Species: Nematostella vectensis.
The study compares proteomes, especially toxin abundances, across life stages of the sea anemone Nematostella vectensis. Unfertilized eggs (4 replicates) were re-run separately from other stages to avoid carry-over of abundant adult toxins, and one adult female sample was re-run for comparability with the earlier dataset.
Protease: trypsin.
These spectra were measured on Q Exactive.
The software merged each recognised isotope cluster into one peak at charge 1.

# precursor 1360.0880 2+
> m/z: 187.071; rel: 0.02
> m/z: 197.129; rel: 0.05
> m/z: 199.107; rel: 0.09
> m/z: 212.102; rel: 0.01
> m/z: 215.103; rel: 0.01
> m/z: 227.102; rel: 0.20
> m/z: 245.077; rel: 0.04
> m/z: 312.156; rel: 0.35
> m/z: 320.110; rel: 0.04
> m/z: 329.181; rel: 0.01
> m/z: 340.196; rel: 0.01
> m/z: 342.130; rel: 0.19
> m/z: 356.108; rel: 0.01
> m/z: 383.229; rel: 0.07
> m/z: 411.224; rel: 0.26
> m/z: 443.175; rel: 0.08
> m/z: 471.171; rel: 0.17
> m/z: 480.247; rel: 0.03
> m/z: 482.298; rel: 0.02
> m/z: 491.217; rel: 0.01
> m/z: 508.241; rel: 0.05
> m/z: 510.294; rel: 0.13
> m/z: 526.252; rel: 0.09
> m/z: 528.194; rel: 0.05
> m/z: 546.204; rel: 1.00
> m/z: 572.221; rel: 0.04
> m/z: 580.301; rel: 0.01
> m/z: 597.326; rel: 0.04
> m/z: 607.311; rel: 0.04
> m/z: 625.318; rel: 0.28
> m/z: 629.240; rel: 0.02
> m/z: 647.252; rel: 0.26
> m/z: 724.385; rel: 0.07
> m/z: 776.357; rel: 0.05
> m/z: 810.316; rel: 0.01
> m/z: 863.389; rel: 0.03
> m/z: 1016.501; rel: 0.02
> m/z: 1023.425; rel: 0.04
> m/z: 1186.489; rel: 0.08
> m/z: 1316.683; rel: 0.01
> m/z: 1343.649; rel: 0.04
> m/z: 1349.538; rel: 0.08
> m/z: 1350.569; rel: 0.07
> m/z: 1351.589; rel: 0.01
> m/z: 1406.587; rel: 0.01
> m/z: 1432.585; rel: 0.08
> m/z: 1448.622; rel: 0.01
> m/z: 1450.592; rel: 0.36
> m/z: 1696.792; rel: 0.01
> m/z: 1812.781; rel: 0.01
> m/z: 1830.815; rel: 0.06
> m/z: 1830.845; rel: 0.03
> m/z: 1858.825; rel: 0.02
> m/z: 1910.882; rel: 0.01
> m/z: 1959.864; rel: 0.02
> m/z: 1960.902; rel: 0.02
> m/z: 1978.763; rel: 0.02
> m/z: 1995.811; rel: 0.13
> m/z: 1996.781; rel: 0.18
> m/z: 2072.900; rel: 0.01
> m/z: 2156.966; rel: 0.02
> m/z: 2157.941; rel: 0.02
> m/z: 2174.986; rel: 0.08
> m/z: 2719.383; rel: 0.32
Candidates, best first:
1. DVPVDVVPNKDGTYSC[Carbamidomethyl]YYTPEDEG, high, 90%
Formula: C118H171N27O45S; Monoisotopic mass: 2718.1643 Da; Precursor error: -1.1 ppm; Share of listed intensity explained: 65%; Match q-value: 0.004; Cleavage: one end was not made by the enzyme; Order taken from the database: D1-V2, P8-Y17, P20-E21, D22-G24
Explained peaks:
546.204: y5
312.156: b3
625.318: b6
647.252: y6
411.224: b4
227.102: internal-PE
342.130: internal-PED
471.171: internal-PEDE
510.294: internal-PVDVV
526.252: b5
199.107: internal-TP
443.175: internal-TPED
383.229: a4
724.385: b7
197.129: internal-VP
508.241: b5-H2O
528.194: y5-H2O
245.077: internal-ED
607.311: b6-H2O
320.110: y3
597.326: a6
629.240: y6-H2O
1978.763: y17-NH3
2156.966: b19-NH3
187.071: y2-H2O
340.196: internal-PNK
212.102: internal-PN
215.103: b2
810.316: y7
491.217: internal-YTPE